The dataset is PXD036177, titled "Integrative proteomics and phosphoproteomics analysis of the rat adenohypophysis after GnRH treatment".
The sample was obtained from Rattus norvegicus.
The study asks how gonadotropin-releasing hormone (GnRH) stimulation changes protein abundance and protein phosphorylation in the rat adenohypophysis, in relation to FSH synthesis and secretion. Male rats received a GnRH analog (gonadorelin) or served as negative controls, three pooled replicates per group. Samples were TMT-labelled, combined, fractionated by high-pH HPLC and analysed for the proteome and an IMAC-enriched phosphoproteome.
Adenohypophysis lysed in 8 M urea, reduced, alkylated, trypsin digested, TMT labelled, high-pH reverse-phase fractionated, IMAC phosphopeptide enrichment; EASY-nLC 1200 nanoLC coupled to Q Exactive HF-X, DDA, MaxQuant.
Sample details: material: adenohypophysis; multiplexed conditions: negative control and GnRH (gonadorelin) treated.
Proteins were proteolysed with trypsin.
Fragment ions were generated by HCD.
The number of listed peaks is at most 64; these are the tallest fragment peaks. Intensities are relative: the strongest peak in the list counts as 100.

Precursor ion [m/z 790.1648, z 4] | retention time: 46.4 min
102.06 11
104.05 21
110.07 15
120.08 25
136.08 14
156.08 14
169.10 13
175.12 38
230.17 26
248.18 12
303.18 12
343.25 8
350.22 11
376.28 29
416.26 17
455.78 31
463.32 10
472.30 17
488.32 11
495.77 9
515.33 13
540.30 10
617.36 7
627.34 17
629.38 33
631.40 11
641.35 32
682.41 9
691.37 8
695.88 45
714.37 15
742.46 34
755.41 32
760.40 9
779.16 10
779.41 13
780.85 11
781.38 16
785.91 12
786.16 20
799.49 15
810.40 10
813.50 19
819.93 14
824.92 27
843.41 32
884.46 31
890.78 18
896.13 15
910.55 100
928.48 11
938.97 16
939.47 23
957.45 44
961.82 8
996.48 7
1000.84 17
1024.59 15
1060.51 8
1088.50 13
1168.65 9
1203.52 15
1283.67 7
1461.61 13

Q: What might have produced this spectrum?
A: (+229.16)-LEARPELQDLDEEFRENNIEIVTR - firm

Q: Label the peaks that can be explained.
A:
y11(2+)	695.88
y1	175.12
b9(2+)	641.35
b11(2+)	755.41
b13(2+)	884.46
y13(2+)	824.92
tag ion	230.17
Imm-F	120.08
y15(2+) 13C	939.47
precursor-NH3(4+) 13C	786.16
b20(3+)	890.78
b2	472.30
y15(2+)	938.97
y22(3+)	896.13
b12(2+)	819.93
precursor-NH3(4+)	785.91
b4(2+)	350.22
Imm-E	102.06
b21(3+)	928.48
y4	488.32
y12(2+)	760.40
b4-NH3	682.41
b1	343.25
y17(2+)	1060.51
y5	617.36
y16(2+)	996.48

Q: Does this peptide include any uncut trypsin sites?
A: It contains 1, located after R15.

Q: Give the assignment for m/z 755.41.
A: The ion b11(2+) gives the peak at m/z 755.41; it corresponds to the first 11 residues (LEARPELQDLD), charge 2+.